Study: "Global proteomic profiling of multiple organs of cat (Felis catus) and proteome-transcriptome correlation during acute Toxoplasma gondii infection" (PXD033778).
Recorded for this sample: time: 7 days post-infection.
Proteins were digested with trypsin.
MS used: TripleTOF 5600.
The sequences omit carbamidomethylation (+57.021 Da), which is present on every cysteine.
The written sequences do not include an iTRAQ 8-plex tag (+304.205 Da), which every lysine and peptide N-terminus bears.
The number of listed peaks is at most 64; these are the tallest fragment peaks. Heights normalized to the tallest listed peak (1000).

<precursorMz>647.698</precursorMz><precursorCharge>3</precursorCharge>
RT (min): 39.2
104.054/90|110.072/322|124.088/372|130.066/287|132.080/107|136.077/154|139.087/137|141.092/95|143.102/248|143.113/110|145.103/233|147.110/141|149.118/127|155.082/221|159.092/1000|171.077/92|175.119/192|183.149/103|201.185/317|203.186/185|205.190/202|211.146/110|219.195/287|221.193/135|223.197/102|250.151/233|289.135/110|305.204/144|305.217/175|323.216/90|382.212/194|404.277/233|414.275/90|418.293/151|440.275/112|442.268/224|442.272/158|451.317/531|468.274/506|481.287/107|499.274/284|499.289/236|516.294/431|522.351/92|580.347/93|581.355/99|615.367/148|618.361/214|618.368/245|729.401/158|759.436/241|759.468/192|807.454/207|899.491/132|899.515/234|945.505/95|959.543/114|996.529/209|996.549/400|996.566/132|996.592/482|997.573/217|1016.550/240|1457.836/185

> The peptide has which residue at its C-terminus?
Arginine, written R.

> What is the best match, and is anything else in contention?
#1 HGFLWPGLNVPLMR (0.99)

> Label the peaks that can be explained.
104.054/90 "immonium M"|110.072/322 "immonium H"|124.088/372 "?"|130.066/287 "?"|132.080/107 "?"|136.077/154 "?"|139.087/137 "?"|141.092/95 "?"|143.102/248 "?"|143.113/110 "?"|145.103/233 "?"|147.110/141 "?"|149.118/127 "?"|155.082/221 "?"|159.092/1000 "immonium W"|171.077/92 "?"|175.119/192 "y1"|183.149/103 "?"|201.185/317 "?"|203.186/185 "?"|205.190/202 "?"|211.146/110 "?"|219.195/287 "?"|221.193/135 "?"|223.197/102 "?"|250.151/233 "b2++"|289.135/110 "y2-NH3"|305.204/144 "?"|305.217/175 "?"|323.216/90 "?"|382.212/194 "internal PGLN"|404.277/233 "?"|414.275/90 "a1"|418.293/151 "?"|440.275/112 "?"|442.268/224 "?"|442.272/158 "b1"|451.317/531 "?"|468.274/506 "?"|481.287/107 "b2-H2O"|499.274/284 "y4-NH3"|499.289/236 "b2"|516.294/431 "y4"|522.351/92 "?"|580.347/93 "?"|581.355/99 "?"|615.367/148 "y5"|618.361/214 "?"|618.368/245 "a3"|729.401/158 "y6"|759.436/241 "b4"|759.468/192 "?"|807.454/207 "?"|899.491/132 "?"|899.515/234 "y8"|945.505/95 "?"|959.543/114 "?"|996.529/209 "?"|996.549/400 "?"|996.566/132 "y9"|996.592/482 "?"|997.573/217 "?"|1016.550/240 "?"|1457.836/185 "?"

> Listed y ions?
y1, y4, y5, y6, y8 and y9.